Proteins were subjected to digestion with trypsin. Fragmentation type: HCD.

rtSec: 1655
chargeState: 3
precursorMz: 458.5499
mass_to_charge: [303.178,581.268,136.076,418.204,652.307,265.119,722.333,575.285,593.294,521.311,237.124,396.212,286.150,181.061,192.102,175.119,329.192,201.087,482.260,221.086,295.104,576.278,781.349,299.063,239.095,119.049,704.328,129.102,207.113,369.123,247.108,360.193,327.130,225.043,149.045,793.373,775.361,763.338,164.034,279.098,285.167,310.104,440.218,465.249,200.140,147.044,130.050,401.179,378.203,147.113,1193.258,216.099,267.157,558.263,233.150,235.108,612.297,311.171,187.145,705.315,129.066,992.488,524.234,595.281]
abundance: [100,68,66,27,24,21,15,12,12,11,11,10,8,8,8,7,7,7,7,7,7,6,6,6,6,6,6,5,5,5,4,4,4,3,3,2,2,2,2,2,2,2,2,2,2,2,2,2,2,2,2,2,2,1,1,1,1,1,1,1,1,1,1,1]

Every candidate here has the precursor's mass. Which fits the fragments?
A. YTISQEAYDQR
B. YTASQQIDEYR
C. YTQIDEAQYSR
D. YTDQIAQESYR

A, namely YTISQEAYDQR.

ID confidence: 99%
Interpreted peaks:
ion	m/z
imm(Y)	136.076
y1+	175.119
int EA	201.087
int AY-CO	207.113
int SQ	216.099
int AY	235.108
a2+	237.124
b2-H2O+	247.108
b2+	265.119
int YD	279.098
y2-H2O+	285.167
y2-NH3+	286.150
y2+	303.178
b3-H2O+	360.193
b3+	378.203
y3-NH3+	401.179
y3+	418.204
b5-H2O+	575.285
y4+	581.268
b5+	593.294
y5+	652.307
b6-H2O+	704.328
b6-NH3+	705.315
b6+	722.333
y6-H2O+	763.338
b7-H2O+	775.361
y6+	781.349
b7+	793.373